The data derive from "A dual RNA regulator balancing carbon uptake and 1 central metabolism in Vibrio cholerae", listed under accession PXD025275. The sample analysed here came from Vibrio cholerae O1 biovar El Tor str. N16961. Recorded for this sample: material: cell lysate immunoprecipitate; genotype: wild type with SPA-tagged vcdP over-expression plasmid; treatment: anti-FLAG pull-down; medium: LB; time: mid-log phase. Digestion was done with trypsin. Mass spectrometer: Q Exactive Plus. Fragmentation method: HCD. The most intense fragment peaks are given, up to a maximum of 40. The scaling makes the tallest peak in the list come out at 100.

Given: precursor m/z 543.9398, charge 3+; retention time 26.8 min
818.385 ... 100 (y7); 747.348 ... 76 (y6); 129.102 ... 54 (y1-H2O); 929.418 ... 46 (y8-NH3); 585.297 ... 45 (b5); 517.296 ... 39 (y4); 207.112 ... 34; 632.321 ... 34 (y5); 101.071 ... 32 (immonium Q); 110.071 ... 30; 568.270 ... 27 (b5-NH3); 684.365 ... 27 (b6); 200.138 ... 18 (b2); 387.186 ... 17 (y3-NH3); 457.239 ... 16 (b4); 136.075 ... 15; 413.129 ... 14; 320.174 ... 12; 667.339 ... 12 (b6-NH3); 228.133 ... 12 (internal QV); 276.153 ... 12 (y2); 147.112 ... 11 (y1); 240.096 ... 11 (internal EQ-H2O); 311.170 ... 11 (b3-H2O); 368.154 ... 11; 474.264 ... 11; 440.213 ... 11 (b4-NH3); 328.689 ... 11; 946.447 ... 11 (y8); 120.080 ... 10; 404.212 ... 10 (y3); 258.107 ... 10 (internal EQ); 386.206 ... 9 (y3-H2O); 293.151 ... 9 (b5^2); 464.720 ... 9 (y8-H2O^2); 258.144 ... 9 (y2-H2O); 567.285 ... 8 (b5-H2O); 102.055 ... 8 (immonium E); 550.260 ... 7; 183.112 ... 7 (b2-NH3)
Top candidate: AKEQQVQAN(deam)DLQEK (confidence 0.99)
Elemental formula: C67H112N20O27
Precursor mass error: -1.8 ppm
Matched intensity: 82%
Bonds covered: 11 of 13
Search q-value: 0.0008
Protein: Small ribosomal subunit protein uS5 (rpsE, Q9KP01)
Protein positions: 2-15
Residues whose order the peaks leave open: A1-K2, E3-Q4